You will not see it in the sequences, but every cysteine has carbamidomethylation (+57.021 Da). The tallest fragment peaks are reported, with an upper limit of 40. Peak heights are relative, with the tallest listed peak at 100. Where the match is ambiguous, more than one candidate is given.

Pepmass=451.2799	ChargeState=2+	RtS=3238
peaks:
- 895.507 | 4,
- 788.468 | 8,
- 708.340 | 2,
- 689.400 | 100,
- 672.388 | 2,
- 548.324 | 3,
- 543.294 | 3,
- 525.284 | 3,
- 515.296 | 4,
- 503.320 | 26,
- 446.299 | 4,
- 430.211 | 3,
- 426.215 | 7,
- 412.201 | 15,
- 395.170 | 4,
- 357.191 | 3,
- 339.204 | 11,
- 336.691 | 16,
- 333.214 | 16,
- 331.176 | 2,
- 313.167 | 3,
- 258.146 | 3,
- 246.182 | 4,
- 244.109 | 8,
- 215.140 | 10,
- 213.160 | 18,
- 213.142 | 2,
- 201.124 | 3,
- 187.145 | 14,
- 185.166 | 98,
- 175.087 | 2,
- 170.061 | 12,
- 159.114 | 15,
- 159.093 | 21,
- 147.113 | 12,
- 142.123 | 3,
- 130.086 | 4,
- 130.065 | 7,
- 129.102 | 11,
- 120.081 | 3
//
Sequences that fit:
1. LVWGLSVK (0.99)
PTMs: none
Mass error: +2.2 ppm
Matched intensity: 74%
Protein match: Developmentally-regulated GTP-binding protein 1 (DRG1, Q9Y295)
Organism: Homo sapiens
Marked peaks: y1-H2O+ at 129.102 | y1-NH3+ at 130.086 | y1+ at 147.113 | W immonium at 159.093 | a2+ at 185.166 | int(LS) at 201.124 | b2+ at 213.160 | y4-NH3++ at 215.140 | int(WG) at 244.109 | y2+ at 246.182 | int(GLS) at 258.146 | y3+ at 333.214 | y6-NH3++ at 336.691 | int(WGL) at 357.191 | y4+ at 446.299 | y5+ at 503.320 | y6+ at 689.400 | y7+ at 788.468

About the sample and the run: Material from Homo sapiens was analysed. Fragmentation mode: HCD.